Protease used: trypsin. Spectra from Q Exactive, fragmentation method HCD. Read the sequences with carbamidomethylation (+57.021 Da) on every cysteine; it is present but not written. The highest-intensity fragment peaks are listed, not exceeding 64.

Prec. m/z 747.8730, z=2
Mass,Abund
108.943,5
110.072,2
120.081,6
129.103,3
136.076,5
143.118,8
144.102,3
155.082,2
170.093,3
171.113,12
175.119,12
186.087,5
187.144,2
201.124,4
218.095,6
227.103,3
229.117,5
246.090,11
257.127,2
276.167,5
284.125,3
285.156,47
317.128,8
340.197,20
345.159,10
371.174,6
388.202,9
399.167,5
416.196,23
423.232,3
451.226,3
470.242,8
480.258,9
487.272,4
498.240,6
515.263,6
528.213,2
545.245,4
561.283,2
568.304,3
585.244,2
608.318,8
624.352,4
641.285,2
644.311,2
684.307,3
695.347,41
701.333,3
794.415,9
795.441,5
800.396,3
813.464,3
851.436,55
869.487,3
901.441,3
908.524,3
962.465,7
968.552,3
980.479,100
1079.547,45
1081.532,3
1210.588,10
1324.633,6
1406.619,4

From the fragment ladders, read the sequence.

Precursor at m/z 747.8730 and 2+, hence neutral mass 1493.731 Da.

For the y series, read from the C-terminus and start from water plus a proton (19.018):
y1 175.119: +156.101 = R
y2 276.167: +101.048 = T
y3 423.232: +147.065 = F
y4 480.258: +57.026 = G
y5 608.318: +128.060 = Q
y6 695.347: +87.029 = S
y7 794.415: +99.068 = V
y8 851.436: +57.021 = G
y9 980.479: +129.043 = E
y10 1079.547: +99.068 = V
y11 1210.588: +131.041 = M
y12 1324.633: +114.045 = N
Beyond the last y ion, up to the whole peptide (MH+): 170.11 = a gap that could be A + V, or G + L/I

The b ladder begins at 1.007 (a proton) and is read from the N-terminus:
b2 171.113: +170.106 = a gap that could be A + V, or G + L/I
b3 285.156: +114.043 = N
b4 416.196: +131.040 = M
b5 515.263: +99.067 = V
b6 644.311: +129.048 = E
b7 701.333: +57.022 = G
b8 800.396: +99.063 = V

Putting the steps together: [170.106]NMVEGVSQGFTR. This is not a full sequence.

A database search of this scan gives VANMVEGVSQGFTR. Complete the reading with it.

Gap 170.106 -> VA (170.106)
The peptide's calculated mass is 1493.730 Da.

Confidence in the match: 99%
Assignments: 175.119 = y1, 276.167 = y2, 423.232 = y3, 480.258 = y4, 608.318 = y5, 695.347 = y6, 794.415 = y7, 851.436 = y8, 980.479 = y9, 1079.547 = y10, 1210.588 = y11, 1324.633 = y12, 171.113 = b2, 285.156 = b3, 416.196 = b4, 515.263 = b5, 644.311 = b6, 701.333 = b7, 800.396 = b8, 962.465 = y9-18, 399.167 = b4-17, 498.240 = b5-17, 684.307 = b7-17, 143.118 = a2, 388.202 = a4, 487.272 = a5, 186.087 = int(AN), 201.124 = int(VE-28), 218.095 = int(NM-28), 229.117 = int(VE), 246.090 = int(NM), 317.128 = int(ANM), 345.159 = int(NMV), 120.081 = F immonium